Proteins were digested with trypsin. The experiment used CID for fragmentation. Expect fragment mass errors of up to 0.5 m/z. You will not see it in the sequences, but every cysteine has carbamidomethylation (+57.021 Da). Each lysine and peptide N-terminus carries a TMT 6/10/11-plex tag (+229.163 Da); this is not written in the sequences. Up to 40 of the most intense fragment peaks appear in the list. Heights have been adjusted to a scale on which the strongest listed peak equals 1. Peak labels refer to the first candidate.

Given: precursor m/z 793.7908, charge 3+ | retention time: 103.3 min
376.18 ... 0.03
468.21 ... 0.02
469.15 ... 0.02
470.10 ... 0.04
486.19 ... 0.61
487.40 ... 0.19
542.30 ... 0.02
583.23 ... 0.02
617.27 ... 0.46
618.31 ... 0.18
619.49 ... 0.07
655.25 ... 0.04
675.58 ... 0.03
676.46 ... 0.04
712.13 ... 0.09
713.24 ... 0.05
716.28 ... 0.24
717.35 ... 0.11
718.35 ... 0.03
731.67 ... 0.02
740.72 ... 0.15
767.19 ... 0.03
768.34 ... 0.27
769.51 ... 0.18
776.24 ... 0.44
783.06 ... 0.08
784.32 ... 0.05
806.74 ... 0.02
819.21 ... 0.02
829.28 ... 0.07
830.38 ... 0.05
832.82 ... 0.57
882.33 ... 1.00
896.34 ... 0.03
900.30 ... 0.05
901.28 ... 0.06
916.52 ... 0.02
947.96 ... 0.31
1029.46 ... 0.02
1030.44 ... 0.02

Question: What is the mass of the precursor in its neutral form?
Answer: The neutral mass is 2378.351 Da, from (m/z − 1.00728) × 3.

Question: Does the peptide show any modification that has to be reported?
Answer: No modifications to list.

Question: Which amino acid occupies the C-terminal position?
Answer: Arginine, symbol R.

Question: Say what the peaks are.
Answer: y4 at 486.19, y5 +M at 617.27, y6 +V at 716.28, y7 +L at 829.28, y8 +A at 900.30, y9 +E at 1029.46, y14(2+) at 806.74, b4 at 655.25, b5 +L at 768.34, b11(2+) at 740.72, b12(2+) +A at 776.24, b13(2+) +L at 832.82, b14(2+) +V at 882.33, b15(2+) +M at 947.96, y4-H2O at 468.21, y5 isotope at 618.31, y6 isotope at 717.35

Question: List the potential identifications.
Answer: IAQLLPQEDLEALVMPTLR - 99%

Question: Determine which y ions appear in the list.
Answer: y4, y5, y6, y7, y8, y9 and y14.